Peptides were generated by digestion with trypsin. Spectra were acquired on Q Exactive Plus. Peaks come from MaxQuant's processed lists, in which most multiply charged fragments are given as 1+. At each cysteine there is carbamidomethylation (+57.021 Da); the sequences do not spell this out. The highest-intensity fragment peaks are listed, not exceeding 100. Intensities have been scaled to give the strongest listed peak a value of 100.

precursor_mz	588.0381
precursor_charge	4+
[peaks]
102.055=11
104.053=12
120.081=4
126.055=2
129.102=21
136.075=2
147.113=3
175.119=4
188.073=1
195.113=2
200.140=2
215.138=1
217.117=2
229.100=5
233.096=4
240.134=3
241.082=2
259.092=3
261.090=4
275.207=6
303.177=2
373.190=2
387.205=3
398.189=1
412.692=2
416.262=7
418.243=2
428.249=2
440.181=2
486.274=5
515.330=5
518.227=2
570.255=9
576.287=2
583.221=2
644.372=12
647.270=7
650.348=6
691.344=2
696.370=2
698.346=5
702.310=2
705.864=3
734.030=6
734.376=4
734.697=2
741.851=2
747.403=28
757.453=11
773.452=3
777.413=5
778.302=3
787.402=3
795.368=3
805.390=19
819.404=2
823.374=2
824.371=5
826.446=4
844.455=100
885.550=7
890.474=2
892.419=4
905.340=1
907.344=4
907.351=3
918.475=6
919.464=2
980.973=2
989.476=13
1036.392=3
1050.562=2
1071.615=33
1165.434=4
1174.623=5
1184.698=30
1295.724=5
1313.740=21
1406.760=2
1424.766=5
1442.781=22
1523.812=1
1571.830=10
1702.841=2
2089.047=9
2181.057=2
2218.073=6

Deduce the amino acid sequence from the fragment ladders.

The precursor at m/z 588.0381, charge 4+, has a neutral mass of 2348.123 Da.

Series: y; read from: C-terminus; start: water plus a proton (19.018):
y1 175.119: +156.101 = R
y2 303.177: +128.058 = Q
y3 416.262: +113.085 = L/I
y4 515.330: +99.068 = V
y5 644.372: +129.042 = E
y6 757.453: +113.081 = L/I
y7 885.550: +128.097 = K
y ion 1071.615: +186.065 = perhaps W, or A + D, or E + G (order unknown)
y ion 1184.698: +113.083 = L/I
y ion 1313.740: +129.042 = E
y ion 1442.781: +129.041 = E
y ion 1571.830: +129.049 = E
y ion 2089.047: +517.217 = an unresolved gap
y ion 2218.073: +129.026 = E
How far from the last y ion to MH+? 131.06 = M

Take a proton (1.007) as the start and read the b series from the N-terminus:
b2 261.090: +260.083 = perhaps E + M (order unknown)
b4 518.227: +257.137 = perhaps E + K, or R + T (order unknown)
b5 647.270: +129.043 = E
b6 778.302: +131.032 = M
b7 907.351: +129.049 = E
b8 1036.392: +129.041 = E
b9 1165.434: +129.042 = E

From these steps alone: ME[257.137 Da]EMEEEL[186.065 Da]KLEVLQR. Any L could be I.

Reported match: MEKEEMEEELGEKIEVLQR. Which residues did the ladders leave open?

257.137 = KE (calculated 257.138)
186.065 = GE (calculated 186.064)
Whole peptide: calculated 2348.124 Da, measured 2348.123.

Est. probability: 0.99
Fragment ions: {"1071.62": "y9", "1184.70": "y10", "1442.78": "y12", "1313.74": "y11", "104.05": "Imm-M", "644.37": "y5", "102.06": "Imm-E", "757.45": "y6", "1571.83": "y13", "2089.05": "y17", "647.27": "b5", "885.55": "y7", "416.26": "y3", "2218.07": "y18", "515.33": "y4", "1424.77": "y12-H2O", "777.41": "y13-H2O 2+", "1295.72": "y11-H2O", "233.10": "a2", "175.12": "y1", "1165.43": "b9", "261.09": "b2", "778.30": "b6", "259.09": "EE internal", "907.35": "b7", "1036.39": "b8", "518.23": "b4", "428.25": "LGEK internal", "241.08": "EE-H2O internal", "303.18": "y2", "980.97": "y16 2+", "583.22": "b9 2+"}